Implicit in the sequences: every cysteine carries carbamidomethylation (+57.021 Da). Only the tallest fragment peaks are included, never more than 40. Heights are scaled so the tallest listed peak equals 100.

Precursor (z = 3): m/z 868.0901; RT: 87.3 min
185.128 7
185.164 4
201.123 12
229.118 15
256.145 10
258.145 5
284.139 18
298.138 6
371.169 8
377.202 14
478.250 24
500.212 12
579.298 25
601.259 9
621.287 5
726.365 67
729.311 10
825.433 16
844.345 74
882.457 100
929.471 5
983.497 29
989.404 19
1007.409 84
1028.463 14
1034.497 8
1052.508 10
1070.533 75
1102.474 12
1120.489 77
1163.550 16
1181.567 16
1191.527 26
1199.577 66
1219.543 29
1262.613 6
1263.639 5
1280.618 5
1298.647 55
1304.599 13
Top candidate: AIPWSETGADYIVESTGVFTTTEK 0.99
Molecular formula: C117H176N26O41; Monoisotopic mass: 2601.2486 Da; Protein match: Glyceraldehyde-3-phosphate dehydrogenase (GPD, Q8WZN0); Observed mass: 2601.248 Da; Termini: one end was not made by the enzyme; Residues the ladder does not order: A1-I2, P3-D10, T22-K24
Peaks accounted for: 185.128 b2 | 201.123 internal VE-CO | 229.118 internal VE | 256.145 internal PW-CO | 258.145 y2-H2O | 284.139 internal PW | 371.169 internal PWS | 377.202 y3 | 478.250 y4 | 500.212 internal PWSE | 579.298 y5 | 601.259 internal PWSET | 726.365 y6 | 825.433 y7 | 882.457 y8 | 983.497 y9 | 1028.463 b10 | 1070.533 y10 | 1181.567 y11-H2O | 1191.527 b11 | 1199.577 y11 | 1298.647 y12

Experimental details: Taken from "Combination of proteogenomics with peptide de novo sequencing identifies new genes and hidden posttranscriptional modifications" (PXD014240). The sample is from Sordaria macrospora. Sample details: strain: R19027 (wild type); genotype: wild type; genome: PRJNA391581; material: mycelium; time: 7 days; medium: BMM liquid medium; method: trypsin digestion, pH 8. Proteolysis: trypsin.